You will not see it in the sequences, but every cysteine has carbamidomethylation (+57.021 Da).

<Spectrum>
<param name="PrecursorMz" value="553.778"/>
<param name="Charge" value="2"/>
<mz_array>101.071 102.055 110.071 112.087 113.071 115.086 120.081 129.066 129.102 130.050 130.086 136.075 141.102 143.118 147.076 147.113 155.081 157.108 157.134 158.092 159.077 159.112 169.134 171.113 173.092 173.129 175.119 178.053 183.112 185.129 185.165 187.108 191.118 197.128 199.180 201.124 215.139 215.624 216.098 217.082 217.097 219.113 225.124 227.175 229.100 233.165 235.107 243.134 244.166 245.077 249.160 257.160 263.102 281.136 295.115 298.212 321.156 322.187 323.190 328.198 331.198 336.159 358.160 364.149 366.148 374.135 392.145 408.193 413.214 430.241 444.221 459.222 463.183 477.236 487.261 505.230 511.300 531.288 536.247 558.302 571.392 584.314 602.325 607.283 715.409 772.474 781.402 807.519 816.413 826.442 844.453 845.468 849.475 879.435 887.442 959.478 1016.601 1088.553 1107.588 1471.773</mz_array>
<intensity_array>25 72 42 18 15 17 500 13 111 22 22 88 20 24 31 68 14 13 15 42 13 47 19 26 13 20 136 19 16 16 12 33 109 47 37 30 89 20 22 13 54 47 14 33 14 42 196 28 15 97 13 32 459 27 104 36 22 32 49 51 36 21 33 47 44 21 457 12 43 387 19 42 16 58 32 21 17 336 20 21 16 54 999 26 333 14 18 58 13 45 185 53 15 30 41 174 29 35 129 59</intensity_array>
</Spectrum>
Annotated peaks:
| m/z | ion |
|---|---|
| 102.055 | Imm-E |
| 112.087 | Imm-R-17 |
| 120.081 | Imm-F |
| 155.081 | internal-AT-18 |
| 157.108 | y1-18 |
| 157.134 | internal-IA-28 |
| 158.092 | y1-17 |
| 159.077 | internal-AS |
| 173.092 | internal-AT |
| 175.119 | y1 |
| 185.129 | internal-IA |
| 215.139 | internal-EI-28 |
| 217.082 | internal-DE-28 |
| 225.124 | internal-EI-18 |
| 235.107 | a2 |
| 243.134 | internal-EI |
| 245.077 | internal-DE |
| 263.102 | b2 |
| 358.160 | internal-DEI |
| 364.149 | a3 |
| 374.135 | b3-18 |
| 392.145 | b3 |
| 413.214 | y4-17 |
| 430.241 | y4 |
| 477.236 | a4 |
| 505.230 | b4 |
| 531.288 | y5 |
| 584.314 | y6-18 |
| 602.325 | y6 |
| 715.409 | y7 |
| 826.442 | y8-18 |
| 844.453 | y8 |
| 959.478 | y9 |
Assignment: FDEIATPASR [99%]
Mods: none | Formula: C48H75N13O17 | Bond coverage: 7 of 9 | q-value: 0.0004

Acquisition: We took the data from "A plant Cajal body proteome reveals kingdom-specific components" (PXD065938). In terms of species, the sample is from Nicotiana benthamiana. The sample: material: leaf nuclear fractions and isolated Cajal bodies; extract: fluorescence-activated sorted nuclei and particles, crosslink reversed; method: label-free, Orbitrap Exploris 480, top20 HCD; pooled peak list. The peptides result from digestion with trypsin. Peaks come from MaxQuant's processed lists, in which most multiply charged fragments are given as 1+.